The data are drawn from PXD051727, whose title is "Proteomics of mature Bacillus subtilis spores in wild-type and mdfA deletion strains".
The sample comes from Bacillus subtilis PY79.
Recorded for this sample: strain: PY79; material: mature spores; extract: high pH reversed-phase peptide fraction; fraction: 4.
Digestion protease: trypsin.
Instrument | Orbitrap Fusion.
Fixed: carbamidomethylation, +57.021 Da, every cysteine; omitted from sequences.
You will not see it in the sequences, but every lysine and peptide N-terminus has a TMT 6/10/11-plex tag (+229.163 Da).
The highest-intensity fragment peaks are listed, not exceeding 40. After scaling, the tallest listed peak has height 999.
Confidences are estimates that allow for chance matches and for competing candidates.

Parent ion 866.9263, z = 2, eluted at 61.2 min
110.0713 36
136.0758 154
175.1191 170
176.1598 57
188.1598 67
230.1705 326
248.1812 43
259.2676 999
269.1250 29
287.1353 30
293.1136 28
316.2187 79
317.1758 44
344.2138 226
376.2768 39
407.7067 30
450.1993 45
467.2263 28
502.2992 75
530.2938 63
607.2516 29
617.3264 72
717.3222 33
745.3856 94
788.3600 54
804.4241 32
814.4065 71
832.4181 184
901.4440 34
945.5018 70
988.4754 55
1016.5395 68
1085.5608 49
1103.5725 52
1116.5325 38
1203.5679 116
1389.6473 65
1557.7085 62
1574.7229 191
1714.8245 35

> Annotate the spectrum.
ion	m/z
y1	175.1191
y3	467.2263
y5	717.3222
y6	788.3600
y7	901.4440
y8	988.4754
y9	1116.5325
y10	1203.5679
y11	1389.6473
b1	344.2138
b2	530.2938
b3	617.3264
b4	745.3856
b5	832.4181
b6	945.5018
b7	1016.5395
b8	1103.5725
y2-17	287.1353
y3-17	450.1993
b5-18	814.4065
b8-18	1085.5608
a1	316.2187
a2	502.2992
a5	804.4241
int YE	293.1136
Y immonium	136.0758
tag ion	230.1705

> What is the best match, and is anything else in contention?
NWSQSIASYYER
Assignment confidence: 0.99

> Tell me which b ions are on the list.
b1, b2, b3, b4, b5, b6, b7 and b8.

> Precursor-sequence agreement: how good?
Calculation gives m/z 866.9282, hence an error of -2.2 ppm.

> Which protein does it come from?
FMN reductase [NAD(P)H] (nfrA2, P94424), residues 219 to 230.